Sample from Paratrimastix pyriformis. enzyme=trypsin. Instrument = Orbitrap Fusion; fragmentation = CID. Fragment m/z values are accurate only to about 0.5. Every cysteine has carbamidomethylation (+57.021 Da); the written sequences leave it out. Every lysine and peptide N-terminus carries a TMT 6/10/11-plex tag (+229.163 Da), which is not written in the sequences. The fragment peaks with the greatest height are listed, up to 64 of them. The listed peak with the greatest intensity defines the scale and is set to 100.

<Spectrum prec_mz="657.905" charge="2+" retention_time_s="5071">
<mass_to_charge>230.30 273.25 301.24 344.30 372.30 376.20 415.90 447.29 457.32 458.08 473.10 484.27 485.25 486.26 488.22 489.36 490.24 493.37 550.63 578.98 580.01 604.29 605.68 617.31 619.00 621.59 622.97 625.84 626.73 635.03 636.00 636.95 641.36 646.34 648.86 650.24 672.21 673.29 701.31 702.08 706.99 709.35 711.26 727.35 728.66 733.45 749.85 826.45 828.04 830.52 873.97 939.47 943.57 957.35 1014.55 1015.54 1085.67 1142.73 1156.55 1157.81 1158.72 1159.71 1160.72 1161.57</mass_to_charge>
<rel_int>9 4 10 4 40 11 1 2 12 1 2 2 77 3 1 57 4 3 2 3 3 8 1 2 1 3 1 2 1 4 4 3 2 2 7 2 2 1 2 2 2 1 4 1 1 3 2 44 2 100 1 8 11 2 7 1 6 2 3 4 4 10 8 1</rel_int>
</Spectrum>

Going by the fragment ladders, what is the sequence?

Precursor: m/z 657.905; charge: 2+; neutral mass: 1313.795 Da.

We read the y series from the C-terminus, starting from water plus a proton (19.018):
y1 376.20: +357.18 = K(+229.16)
y2 489.36: +113.16 = L/I
y3 604.29: +114.93 = D
y4 733.45: +129.16 = E
y5 830.52: +97.07 = P
y6 943.57: +113.05 = L/I
y7 1014.55: +70.98 = A
Whole peptide (MH+) minus the last y ion: 300.25 = A with the terminal +229.16

Here is the b series, read from the N-terminus and starting from a proton (1.007):
b1 301.24: +300.23 = A with the terminal +229.16
b2 372.30: +71.06 = A
b3 485.25: +112.95 = L/I
b5 711.26: +226.01 = a gap, perhaps E + P, or L/I + L/I
b6 826.45: +115.19 = D
b7 939.47: +113.02 = L/I
Last b -> MH+ - H2O (whole peptide): 357.32 = K(+229.16)

The matching sequence is AAIPEDLK, which has a calculated mass of 1313.796 Da. Telling L from I takes more than these masses.

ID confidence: secure, 99%
Labelled peaks:
376.20  y1 +K
489.36  y2 +L
604.29  y3 +D
733.45  y4 +E
830.52  y5 +P
943.57  y6 +I
1014.55  y7 +A
301.24  b1 +A
372.30  b2 +A
485.25  b3 +I
711.26  b5 +PE
826.45  b6 +D
939.47  b7 +L
273.25  a1
344.30  a2
457.32  a3
648.86  precursor-H2O^2
486.26  b3+i
490.24  y2+i
1015.54  y7+i